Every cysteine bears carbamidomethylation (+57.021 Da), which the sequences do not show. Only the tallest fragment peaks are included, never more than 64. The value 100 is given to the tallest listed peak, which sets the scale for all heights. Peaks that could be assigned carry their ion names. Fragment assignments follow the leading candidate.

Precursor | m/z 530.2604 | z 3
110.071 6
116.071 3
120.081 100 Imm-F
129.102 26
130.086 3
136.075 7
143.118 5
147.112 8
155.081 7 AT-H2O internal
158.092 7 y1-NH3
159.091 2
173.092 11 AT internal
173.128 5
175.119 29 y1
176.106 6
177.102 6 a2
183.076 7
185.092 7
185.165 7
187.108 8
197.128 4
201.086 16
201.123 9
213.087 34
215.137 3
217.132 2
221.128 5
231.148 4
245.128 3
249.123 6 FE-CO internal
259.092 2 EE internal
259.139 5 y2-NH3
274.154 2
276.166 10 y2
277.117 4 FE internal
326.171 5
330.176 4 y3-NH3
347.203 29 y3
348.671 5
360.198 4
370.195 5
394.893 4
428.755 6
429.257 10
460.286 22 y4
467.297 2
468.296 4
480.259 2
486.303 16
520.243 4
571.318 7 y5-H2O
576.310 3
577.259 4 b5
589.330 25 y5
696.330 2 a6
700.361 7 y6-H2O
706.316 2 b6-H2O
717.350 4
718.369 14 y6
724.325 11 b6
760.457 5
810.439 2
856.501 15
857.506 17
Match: GFKEDFFEEIATR [99%]
Modified residues: none | Calculated monoisotopic mass: 1587.7569 Da | Intensity explained: 51% | Backbone bonds with an ion: 8 of 12 | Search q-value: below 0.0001 | From protein: F-actin-capping protein subunit alpha (PTTT1_LOCUS38054, A0A8J9SSG8) | Organism: Phaeodactylum tricornutum | Observed mass: 1587.759 Da

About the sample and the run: The sample was sourced from Phaeodactylum tricornutum. Enzyme used for proteolysis: trypsin. Instrument for these spectra: Q Exactive Plus.